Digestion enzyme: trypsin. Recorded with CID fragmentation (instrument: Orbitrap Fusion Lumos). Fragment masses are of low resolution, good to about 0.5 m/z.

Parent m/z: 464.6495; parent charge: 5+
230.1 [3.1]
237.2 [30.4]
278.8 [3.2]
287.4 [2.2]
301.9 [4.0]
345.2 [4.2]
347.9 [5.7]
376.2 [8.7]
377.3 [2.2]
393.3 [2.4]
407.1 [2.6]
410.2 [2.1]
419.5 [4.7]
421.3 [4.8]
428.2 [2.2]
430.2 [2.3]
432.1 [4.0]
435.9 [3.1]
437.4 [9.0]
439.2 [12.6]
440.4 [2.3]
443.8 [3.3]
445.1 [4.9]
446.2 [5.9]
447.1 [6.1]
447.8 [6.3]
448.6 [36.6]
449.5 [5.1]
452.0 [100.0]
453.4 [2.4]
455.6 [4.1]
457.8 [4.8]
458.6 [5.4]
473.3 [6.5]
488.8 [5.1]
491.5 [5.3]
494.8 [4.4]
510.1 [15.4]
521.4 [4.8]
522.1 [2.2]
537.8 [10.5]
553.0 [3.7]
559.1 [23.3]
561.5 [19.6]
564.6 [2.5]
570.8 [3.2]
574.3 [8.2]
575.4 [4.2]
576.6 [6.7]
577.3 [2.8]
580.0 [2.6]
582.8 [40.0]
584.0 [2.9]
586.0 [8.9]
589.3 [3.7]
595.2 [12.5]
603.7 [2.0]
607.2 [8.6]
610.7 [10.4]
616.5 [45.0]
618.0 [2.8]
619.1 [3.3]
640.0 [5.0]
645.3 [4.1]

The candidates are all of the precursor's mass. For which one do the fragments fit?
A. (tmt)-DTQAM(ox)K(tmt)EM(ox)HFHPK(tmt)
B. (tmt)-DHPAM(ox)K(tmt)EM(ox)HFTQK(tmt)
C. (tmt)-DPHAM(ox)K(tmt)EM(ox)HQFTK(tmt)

(A)

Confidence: secure
Peak annotations:
- 237.2: y2^2+
- 345.2: b1
- 376.2: y1
- 377.3: y1 isotope
- 446.2: b2
- 473.3: y2
- 510.1: y8^3+
- 559.1: y9^3+
- 574.3: b3
- 582.8: y10^3+
- 586.0: y7^2+
- 616.5: b11^3+
- 645.3: b4